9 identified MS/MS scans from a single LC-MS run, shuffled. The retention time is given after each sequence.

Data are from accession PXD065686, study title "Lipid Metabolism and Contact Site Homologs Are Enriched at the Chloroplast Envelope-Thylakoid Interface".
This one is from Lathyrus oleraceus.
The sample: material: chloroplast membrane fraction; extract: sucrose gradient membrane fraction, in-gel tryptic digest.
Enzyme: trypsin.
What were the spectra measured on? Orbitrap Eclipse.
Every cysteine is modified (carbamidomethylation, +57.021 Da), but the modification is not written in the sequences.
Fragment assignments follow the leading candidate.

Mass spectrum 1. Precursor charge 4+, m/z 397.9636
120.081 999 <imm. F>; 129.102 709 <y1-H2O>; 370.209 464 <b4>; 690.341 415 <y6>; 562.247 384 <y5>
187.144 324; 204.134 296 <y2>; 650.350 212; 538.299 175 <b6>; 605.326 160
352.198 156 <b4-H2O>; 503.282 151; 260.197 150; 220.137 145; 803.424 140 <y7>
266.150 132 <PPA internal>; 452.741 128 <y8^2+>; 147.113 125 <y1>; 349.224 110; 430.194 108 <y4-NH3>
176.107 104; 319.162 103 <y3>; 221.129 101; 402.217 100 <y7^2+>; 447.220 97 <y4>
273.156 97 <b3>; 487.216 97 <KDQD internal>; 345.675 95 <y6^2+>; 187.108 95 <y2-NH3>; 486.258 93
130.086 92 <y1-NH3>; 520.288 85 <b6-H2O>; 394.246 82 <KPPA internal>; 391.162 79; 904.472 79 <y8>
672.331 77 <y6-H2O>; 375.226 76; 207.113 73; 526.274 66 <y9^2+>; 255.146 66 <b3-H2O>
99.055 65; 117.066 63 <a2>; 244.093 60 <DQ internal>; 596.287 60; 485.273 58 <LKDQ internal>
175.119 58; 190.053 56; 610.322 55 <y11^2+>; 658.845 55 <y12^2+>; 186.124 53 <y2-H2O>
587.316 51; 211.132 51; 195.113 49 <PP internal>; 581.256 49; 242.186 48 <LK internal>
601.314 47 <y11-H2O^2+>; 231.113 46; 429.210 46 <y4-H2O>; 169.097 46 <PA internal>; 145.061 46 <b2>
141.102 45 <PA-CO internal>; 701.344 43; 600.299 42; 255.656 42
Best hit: GSKPPAFTLKDQDGK [secure, 99%]
Eluted at 22.0 min

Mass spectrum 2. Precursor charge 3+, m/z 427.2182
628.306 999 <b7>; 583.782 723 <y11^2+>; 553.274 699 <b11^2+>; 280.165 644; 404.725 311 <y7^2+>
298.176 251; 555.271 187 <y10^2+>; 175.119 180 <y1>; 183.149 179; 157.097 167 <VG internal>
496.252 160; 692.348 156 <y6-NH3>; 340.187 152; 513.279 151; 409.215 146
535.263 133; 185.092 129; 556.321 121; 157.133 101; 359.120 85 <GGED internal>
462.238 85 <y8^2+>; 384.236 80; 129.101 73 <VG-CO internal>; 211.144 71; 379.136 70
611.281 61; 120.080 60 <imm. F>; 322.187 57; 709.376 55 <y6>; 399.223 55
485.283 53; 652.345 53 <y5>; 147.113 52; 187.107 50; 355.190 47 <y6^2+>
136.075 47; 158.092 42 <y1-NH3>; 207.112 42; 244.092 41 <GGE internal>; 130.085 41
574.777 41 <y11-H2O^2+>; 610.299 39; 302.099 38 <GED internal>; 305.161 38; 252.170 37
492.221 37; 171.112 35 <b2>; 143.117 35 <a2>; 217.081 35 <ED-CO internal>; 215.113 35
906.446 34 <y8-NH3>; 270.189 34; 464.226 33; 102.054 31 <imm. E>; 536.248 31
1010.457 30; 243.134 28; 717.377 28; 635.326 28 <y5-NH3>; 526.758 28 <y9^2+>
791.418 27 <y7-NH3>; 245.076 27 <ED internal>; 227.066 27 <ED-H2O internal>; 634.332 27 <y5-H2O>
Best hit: LGGEDVGSSFRR [secure, 98%]
Eluted at 28.8 min

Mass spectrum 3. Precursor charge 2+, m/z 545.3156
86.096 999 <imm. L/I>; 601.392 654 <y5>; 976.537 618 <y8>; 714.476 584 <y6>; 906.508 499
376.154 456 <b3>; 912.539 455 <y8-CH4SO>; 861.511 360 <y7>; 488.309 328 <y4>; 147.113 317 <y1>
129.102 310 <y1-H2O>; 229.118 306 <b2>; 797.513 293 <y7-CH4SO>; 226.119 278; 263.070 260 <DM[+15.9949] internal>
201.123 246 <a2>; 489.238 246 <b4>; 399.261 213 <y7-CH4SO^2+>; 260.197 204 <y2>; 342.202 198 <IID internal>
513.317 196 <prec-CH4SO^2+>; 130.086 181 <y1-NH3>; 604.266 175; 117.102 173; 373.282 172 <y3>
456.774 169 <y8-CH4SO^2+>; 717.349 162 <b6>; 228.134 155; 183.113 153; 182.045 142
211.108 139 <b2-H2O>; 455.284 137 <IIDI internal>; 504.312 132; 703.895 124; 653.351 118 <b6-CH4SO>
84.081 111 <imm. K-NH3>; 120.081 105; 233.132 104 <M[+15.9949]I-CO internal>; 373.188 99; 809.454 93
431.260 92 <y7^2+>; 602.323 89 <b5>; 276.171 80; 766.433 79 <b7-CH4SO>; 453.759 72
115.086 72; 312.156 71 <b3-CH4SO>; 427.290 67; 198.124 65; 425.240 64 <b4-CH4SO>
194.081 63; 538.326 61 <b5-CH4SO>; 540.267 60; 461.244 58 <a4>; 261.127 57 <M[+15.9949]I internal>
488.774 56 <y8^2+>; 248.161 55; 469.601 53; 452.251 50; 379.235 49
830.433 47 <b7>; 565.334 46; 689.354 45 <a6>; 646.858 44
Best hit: IDM[+15.9949]IIDIIK [secure, 99%]
Further peaks fit a co-eluting peptide: VQPQFKPPFLGFTK [z=3] - b2 228.134, y2 248.161, y4 452.251, y5 565.334, y7 809.454, y8 906.508
Eluted at 79.9 min

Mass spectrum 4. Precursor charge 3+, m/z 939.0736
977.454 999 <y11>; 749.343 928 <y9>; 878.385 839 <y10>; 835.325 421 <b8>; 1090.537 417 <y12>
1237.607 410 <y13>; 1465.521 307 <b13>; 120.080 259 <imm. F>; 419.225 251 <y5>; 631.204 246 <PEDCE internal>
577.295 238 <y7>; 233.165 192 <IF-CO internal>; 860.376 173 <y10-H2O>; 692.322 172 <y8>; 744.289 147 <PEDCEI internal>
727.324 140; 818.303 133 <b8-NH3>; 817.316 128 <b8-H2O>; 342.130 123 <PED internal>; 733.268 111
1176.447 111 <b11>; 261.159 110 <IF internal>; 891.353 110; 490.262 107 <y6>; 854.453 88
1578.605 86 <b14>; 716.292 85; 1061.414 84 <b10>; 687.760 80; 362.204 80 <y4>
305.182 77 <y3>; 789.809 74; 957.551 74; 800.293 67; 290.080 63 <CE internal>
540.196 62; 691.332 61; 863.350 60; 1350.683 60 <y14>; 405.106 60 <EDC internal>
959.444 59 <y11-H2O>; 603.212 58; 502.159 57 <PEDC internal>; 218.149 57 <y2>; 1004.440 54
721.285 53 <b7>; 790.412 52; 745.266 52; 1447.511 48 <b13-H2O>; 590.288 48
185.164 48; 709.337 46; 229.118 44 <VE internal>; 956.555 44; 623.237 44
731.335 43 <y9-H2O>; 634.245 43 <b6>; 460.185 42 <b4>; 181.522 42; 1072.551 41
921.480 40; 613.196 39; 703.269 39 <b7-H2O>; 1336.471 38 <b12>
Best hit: LADCSSSNPEDCEIFIVEGDSAGGSAK [secure, 99%]
Eluted at 76.5 min

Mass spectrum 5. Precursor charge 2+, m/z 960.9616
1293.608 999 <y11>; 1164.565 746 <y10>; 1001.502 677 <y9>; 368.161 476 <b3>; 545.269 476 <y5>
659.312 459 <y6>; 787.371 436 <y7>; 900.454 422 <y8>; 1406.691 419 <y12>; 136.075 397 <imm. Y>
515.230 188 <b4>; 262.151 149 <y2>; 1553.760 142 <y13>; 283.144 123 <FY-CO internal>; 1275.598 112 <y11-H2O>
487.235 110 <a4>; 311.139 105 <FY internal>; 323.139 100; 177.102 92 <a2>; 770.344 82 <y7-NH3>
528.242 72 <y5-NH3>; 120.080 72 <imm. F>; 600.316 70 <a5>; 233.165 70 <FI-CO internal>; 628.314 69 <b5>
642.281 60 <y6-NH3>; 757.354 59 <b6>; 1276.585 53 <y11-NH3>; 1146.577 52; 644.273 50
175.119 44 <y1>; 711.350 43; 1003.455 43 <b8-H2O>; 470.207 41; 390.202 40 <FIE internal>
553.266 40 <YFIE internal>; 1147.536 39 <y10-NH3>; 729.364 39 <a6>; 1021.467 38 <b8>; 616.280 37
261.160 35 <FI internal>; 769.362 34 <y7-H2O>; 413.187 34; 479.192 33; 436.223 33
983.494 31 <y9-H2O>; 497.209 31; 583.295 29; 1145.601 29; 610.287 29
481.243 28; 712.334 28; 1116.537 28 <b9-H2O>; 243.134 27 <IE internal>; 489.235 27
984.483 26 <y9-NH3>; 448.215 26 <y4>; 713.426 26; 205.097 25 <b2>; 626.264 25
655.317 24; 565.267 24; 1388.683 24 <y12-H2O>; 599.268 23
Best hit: GFYFIEYTLQNPGESR [secure, 99%]
Eluted at 93.3 min

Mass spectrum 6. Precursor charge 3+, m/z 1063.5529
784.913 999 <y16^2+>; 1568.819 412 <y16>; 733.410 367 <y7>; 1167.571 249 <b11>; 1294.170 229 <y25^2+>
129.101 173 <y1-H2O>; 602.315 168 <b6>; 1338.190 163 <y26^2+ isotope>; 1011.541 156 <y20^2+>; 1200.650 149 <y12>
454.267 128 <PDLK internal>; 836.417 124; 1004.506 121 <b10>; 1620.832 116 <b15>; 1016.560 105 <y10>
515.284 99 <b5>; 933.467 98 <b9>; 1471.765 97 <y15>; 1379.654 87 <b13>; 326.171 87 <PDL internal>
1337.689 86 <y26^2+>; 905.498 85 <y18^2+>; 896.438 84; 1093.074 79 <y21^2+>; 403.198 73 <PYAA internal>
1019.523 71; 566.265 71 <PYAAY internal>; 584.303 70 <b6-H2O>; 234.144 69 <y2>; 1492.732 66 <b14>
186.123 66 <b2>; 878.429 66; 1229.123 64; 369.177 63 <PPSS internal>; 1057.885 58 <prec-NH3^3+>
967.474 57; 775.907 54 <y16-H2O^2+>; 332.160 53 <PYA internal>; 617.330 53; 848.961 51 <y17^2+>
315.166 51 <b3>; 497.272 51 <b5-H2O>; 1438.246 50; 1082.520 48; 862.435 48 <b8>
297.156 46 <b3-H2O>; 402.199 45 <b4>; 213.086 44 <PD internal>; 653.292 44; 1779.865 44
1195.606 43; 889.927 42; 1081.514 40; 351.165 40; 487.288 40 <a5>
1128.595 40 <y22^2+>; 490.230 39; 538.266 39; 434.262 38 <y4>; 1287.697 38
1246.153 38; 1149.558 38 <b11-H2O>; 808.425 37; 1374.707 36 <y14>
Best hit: GKESLSPYAAYPDLKPPSSPSPSVPTTSLSK [secure, 99%]
Eluted at 73.9 min

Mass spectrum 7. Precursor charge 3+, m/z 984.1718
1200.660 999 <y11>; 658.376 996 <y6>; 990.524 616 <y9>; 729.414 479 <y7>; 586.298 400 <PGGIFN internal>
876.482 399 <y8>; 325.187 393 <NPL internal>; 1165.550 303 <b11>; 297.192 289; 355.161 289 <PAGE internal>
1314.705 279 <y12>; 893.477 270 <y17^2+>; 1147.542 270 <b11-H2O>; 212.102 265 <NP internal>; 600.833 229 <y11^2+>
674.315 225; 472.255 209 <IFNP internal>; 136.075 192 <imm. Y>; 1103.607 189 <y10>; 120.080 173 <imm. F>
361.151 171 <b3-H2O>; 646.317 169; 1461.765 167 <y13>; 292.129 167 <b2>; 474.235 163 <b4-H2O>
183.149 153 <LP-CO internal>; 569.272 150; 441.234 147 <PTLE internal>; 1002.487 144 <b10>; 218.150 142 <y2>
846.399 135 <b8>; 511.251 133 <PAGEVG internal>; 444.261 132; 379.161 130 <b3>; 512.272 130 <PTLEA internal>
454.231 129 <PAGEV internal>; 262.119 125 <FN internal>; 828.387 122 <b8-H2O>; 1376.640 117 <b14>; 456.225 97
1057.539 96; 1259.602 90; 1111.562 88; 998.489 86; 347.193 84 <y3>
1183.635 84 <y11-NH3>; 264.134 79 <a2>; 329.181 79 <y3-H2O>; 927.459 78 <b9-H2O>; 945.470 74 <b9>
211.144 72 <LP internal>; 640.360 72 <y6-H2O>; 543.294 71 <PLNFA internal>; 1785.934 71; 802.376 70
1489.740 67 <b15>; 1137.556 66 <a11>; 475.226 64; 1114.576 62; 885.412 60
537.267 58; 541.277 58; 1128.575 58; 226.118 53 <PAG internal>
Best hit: QYSLPAGEVGYPGGIFNPLNFAPTLEAK [secure, 99%]
Eluted at 111.9 min

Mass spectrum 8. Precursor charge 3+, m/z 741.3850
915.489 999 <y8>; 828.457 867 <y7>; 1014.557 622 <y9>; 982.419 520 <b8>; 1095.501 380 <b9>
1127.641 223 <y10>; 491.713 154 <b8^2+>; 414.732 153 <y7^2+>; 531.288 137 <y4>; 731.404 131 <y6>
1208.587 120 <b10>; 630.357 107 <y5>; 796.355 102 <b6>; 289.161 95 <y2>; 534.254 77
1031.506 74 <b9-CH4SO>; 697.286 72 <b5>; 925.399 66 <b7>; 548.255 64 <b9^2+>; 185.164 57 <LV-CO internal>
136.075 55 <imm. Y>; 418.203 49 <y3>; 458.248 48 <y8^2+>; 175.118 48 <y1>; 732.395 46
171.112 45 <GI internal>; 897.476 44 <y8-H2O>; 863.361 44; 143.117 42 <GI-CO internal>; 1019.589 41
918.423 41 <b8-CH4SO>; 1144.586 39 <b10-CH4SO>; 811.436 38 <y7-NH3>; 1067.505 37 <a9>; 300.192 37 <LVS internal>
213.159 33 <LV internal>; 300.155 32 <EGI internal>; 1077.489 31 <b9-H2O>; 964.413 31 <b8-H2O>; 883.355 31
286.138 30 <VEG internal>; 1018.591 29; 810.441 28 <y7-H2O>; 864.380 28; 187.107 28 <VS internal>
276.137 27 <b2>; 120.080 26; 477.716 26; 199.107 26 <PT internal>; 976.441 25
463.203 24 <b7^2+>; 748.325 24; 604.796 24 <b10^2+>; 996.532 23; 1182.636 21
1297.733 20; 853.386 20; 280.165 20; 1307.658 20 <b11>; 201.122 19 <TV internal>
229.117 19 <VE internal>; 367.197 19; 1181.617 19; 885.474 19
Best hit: M[+15.9949]KEEYVEGILVSPTVLENR [secure, 99%]
Eluted at 81.0 min

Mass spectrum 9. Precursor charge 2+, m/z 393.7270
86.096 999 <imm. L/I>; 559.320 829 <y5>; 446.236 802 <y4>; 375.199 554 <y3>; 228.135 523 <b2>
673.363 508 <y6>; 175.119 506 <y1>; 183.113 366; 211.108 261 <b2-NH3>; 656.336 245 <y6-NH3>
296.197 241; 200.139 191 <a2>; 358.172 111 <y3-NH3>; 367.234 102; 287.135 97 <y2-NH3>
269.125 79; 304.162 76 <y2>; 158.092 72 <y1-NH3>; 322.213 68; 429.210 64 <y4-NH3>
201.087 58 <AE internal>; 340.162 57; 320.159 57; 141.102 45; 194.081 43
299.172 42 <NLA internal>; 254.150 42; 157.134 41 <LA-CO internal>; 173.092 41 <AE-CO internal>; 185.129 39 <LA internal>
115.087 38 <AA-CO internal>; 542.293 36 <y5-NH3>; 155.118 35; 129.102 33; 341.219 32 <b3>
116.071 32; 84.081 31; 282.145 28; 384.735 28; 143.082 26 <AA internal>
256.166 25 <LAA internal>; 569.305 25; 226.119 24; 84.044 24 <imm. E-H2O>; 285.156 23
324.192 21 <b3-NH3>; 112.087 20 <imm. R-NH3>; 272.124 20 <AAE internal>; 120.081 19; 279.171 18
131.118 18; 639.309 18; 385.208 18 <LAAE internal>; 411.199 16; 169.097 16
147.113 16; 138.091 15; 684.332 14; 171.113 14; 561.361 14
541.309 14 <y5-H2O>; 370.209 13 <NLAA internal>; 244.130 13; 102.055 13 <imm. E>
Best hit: LNLAAER [secure, 99%]
Eluted at 22.6 min